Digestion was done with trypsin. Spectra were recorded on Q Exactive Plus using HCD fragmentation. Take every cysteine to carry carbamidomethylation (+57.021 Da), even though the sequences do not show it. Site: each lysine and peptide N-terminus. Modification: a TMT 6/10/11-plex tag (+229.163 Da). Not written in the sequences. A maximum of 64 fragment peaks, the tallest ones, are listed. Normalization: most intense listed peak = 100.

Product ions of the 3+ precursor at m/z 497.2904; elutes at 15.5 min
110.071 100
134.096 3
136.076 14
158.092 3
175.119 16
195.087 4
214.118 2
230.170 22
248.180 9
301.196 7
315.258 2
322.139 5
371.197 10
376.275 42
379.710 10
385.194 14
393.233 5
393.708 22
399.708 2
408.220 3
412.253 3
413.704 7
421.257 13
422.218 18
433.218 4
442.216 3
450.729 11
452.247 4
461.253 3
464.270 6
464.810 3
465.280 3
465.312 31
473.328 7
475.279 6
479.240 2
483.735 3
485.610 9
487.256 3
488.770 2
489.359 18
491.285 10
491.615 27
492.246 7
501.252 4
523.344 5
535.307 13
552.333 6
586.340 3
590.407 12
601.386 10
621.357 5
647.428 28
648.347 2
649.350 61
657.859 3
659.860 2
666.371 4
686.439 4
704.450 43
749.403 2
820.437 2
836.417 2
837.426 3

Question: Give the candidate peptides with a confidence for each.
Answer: YAANHGGTLK [99%]

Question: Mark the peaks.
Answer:
376.275 → y1
489.359 → y2
590.407 → y3
647.428 → y4
704.450 → y5
421.257 → y6(2+)
393.233 → b1
464.270 → b2
535.307 → b3
649.350 → b4
393.708 → b5(2+)
422.218 → b6(2+)
450.729 → b7(2+)
501.252 → b8(2+)
686.439 → y5-18
412.253 → y6-18(2+)
385.194 → b5-17(2+)
413.704 → b6-17(2+)
442.216 → b7-17(2+)
492.246 → b8-18(2+)
621.357 → a4
491.285 → prec-18(3+)
491.615 → prec-17(3+)
195.087 → internal HG
110.071 → immonium H
136.076 → immonium Y
230.170 → whole tag